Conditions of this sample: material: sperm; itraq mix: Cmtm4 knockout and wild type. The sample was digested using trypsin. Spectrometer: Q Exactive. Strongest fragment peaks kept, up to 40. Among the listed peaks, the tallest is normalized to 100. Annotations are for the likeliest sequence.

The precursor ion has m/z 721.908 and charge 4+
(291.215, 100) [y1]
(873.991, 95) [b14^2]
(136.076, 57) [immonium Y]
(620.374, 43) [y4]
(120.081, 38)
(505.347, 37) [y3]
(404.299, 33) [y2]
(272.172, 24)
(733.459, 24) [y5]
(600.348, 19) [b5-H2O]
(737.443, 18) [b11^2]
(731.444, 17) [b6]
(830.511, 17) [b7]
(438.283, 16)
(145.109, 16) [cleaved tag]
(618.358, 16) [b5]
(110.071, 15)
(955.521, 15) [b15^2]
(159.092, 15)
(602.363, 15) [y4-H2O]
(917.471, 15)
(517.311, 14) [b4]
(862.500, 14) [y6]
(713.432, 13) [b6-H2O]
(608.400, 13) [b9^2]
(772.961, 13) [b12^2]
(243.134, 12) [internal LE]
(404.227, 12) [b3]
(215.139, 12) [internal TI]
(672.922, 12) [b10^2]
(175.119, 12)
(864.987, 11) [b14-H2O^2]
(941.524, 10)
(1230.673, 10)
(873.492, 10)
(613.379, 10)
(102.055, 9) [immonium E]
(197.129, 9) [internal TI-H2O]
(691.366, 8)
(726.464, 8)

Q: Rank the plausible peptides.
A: [+144.1021]-GTTITLVLK[+144.1021]EEASDYLELDTIK[+144.1021]
Assignment confidence: 99%